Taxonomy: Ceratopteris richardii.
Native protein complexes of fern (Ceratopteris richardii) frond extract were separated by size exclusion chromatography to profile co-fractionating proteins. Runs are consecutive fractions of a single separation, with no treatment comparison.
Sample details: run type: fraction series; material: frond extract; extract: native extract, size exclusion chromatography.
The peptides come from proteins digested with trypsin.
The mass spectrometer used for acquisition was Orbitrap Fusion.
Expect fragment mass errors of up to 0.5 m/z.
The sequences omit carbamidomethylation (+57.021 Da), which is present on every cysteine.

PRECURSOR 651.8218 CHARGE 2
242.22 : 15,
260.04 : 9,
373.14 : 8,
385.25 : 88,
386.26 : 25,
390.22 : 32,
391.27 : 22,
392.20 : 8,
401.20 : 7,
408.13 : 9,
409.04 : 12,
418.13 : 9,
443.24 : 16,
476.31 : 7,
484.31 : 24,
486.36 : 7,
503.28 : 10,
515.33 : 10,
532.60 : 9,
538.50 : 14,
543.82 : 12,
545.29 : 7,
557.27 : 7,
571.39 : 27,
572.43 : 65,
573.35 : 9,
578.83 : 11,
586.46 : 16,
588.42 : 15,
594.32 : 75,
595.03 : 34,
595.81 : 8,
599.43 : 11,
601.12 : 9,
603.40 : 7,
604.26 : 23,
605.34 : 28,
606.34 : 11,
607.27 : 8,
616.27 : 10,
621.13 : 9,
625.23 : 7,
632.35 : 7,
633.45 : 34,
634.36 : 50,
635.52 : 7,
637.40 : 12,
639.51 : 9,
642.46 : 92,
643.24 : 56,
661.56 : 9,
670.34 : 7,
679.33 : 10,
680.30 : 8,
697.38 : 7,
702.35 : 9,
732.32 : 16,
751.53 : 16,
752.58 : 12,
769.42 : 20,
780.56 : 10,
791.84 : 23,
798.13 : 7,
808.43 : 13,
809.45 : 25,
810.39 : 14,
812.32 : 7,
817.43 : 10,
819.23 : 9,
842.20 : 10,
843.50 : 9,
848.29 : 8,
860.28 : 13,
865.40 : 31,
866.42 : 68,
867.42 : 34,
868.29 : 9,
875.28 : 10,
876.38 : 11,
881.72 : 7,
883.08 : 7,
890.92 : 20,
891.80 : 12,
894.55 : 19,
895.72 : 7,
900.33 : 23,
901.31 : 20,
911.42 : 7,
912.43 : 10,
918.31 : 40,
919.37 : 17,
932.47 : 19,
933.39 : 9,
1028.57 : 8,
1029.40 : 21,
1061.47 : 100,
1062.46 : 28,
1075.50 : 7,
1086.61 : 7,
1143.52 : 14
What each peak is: 385.25 (y3); 484.31 (y4); 571.39 (y5); 702.35 (y6); 817.43 (y7); 932.47 (y8); 1061.47 (y9); 242.22 (b2); 486.36 (b4); 732.32 (b6); 819.23 (b7); 918.31 (b8); 900.33 (b8-H2O); 642.46 (prec-H2O++); 386.26 (y3 iso1); 919.37 (b8 iso1); 933.39 (y8 iso1); 1062.46 (y9 iso1)
Sequence: IQEDDMSVPLR, probability 99%
Mods: none
Molecular formula: C54H91N15O20S
Cleavages seen: 7 of 10
From protein: Prolyl endopeptidase (KP509_28G031500, A0A8T2RCL4)
Residues: 158-168
Species: Ceratopteris richardii
Precursor neutral mass: 1301.629 Da
Order taken from the database: I1-Q2, P9-R11